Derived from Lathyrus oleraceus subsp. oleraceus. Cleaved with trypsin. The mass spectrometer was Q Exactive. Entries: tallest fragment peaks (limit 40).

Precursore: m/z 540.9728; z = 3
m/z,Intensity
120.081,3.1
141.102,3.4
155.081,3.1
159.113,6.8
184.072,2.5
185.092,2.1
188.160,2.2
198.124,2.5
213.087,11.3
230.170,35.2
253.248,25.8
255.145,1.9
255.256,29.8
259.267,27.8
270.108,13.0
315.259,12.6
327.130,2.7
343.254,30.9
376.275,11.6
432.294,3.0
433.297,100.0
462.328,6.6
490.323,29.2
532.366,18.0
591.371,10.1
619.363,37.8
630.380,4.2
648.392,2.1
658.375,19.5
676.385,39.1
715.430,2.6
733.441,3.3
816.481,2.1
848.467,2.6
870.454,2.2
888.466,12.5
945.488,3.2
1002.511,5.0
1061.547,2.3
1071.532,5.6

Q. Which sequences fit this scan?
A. {"[TMT6plex]-LFEGPN[Deamidated]GGSVGK[TMT6plex]": 0.99}

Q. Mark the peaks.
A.
y1	376.275
y2	433.297
y3	532.366
y6	733.441
y7	848.467
b1	343.254
b2	490.323
b3	619.363
b4	676.385
b6	888.466
b7	945.488
b8	1002.511
y6-18	715.430
b4-18	658.375
b6-18	870.454
b9-18	1071.532
a1	315.259
a2	462.328
a3	591.371
a4	648.392
int(GP)	155.081
int(PN[Deamidated]-28)	185.092
int(PN[Deamidated])	213.087
int(GPN[Deamidated])	270.108
int(GPN[Deamidated]G)	327.130
imm F	120.081
tag ion	230.170

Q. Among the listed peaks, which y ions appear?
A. y1, y2, y3, y6 and y7.